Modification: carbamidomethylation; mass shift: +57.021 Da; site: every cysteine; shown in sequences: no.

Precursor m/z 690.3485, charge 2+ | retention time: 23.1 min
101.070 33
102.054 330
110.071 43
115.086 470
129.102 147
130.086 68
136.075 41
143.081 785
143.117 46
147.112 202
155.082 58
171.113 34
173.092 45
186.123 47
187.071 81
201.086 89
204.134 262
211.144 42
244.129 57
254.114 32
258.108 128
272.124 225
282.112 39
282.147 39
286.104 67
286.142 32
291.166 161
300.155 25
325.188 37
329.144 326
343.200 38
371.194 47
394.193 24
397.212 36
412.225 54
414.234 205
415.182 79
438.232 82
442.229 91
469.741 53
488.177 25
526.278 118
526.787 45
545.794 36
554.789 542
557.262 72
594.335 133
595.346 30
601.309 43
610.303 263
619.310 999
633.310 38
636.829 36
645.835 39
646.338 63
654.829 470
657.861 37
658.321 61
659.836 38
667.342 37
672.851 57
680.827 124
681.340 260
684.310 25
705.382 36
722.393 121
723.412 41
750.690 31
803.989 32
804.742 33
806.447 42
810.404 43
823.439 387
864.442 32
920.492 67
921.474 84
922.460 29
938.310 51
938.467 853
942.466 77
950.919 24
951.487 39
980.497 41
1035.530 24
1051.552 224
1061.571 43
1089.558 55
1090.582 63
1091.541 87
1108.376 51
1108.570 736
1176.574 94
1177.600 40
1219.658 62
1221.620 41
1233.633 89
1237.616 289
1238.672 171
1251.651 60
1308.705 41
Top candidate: AAEGLDTQRFSGK [confident, 99%]
Modified residues: none | Mass error: -1.2 ppm | Intensity explained: 78% | Bonds covered: 12 of 12 | From protein: T-cell surface glycoprotein CD8 alpha chain (CD8A, P01732) | Order not shown by the fragments: none
Fragment assignments: 147.112 y1, 204.134 y2, 291.166 y3, 438.232 y4, 594.335 y5, 722.393 y6, 823.439 y7, 412.225 y7 2+, 938.467 y8, 469.741 y8 2+, 1051.552 y9, 526.278 y9 2+, 1108.570 y10, 554.789 y10 2+, 1237.616 y11, 619.310 y11 2+, 654.829 y12 2+, 143.081 b2, 272.124 b3, 329.144 b4, 442.229 b5, 942.466 b9, 129.102 y1-H2O, 130.086 y1-NH3, 186.123 y2-H2O, 1091.541 y10-NH3, 610.303 y11-H2O 2+, 254.114 b3-H2O, 115.086 a2, 244.129 a3, 414.234 a5, 681.340 prec-H2O 2+, 143.117 internal-GL-CO, 171.113 internal-GL, 173.092 internal-AE-CO, 187.071 internal-EG, 201.086 internal-AE, 258.108 internal-AEG, 300.155 internal-EGL, 371.194 internal-AEGL, 415.182 internal-EGLD, 101.070 Imm-Q, 102.054 Imm-E

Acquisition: Organism of origin: Homo sapiens. Protease for the digest: trypsin. The spectra were recorded with HCD fragmentation.